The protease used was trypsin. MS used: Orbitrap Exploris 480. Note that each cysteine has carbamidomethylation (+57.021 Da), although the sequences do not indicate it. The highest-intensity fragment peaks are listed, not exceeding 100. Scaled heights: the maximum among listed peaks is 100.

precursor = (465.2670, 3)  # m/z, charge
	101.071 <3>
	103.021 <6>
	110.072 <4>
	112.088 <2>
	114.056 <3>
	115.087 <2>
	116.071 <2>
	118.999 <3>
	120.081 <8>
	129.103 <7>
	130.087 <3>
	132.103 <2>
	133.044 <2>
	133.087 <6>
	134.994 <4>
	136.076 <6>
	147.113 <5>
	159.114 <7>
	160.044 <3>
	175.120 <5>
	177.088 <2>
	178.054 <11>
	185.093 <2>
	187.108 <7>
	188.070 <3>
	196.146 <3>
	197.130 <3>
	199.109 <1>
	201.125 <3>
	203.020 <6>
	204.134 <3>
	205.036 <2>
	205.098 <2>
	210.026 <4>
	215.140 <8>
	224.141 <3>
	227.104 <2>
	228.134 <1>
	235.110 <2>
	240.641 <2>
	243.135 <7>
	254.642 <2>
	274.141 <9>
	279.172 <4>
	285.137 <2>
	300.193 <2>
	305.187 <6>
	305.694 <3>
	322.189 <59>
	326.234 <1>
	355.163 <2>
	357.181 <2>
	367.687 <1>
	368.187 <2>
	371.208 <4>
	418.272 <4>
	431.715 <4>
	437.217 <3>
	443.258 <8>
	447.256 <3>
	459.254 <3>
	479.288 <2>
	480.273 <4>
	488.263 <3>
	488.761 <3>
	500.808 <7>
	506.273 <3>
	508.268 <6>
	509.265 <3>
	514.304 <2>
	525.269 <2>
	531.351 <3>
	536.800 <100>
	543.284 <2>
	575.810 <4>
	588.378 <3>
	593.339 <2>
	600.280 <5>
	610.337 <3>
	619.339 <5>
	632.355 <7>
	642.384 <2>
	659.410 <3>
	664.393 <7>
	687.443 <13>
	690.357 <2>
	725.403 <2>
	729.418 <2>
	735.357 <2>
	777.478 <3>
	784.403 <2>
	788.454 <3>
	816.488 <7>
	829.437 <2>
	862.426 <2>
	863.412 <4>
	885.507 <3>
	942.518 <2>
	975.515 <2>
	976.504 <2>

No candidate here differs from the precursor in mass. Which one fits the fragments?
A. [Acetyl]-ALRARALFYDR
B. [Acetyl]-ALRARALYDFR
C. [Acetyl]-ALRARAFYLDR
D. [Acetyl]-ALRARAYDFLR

(B)
b and y ions with a match: 8 for A, 11 for B, 7 for C and 7 for D.

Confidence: 0.99
Assigned peaks:
imm. R-NH3: 112.088
b1: 114.056
imm. F: 120.081
imm. Y: 136.076
y1: 175.120
b5++: 305.694
y2: 322.189
y3: 437.217
b8++: 479.288
y8++: 506.273
b9++: 536.800
y9-NH3++: 575.810
y4: 600.280
b10++: 610.337
y10-NH3++: 632.355
b6-NH3: 664.393
b7-NH3: 777.478
y6: 784.403